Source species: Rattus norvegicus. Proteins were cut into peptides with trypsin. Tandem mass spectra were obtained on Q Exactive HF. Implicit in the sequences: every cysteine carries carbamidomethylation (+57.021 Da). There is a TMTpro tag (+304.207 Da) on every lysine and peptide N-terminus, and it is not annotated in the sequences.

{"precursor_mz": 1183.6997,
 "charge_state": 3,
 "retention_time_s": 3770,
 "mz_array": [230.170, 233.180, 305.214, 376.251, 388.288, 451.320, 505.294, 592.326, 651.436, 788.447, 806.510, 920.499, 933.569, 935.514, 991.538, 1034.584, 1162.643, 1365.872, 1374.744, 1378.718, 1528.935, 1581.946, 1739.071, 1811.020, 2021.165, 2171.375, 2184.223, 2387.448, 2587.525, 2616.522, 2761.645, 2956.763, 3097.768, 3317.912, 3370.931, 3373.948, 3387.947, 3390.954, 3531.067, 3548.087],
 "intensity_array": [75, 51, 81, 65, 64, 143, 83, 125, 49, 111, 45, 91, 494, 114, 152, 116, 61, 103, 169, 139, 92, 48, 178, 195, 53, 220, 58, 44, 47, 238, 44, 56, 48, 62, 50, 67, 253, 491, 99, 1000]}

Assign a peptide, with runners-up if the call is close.
AESPVFVQTDKPIYKPGQTVK (prob. 99%)

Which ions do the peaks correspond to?
* 451.320 = y1
* 651.436 = y3
* 933.569 = y6
* 1365.872 = y7
* 1528.935 = y8
* 1739.071 = y10
* 2171.375 = y11
* 2387.448 = y13
* 2761.645 = y16
* 376.251 = b1
* 505.294 = b2
* 592.326 = b3
* 788.447 = b5
* 935.514 = b6
* 1034.584 = b7
* 1162.643 = b8
* 1378.718 = b10
* 1811.020 = b11
* 2021.165 = b13
* 2184.223 = b14
* 2616.522 = b15
* 806.510 = internal KPIY
* 305.214 = cleaved tag

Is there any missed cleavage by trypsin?
No missed sites.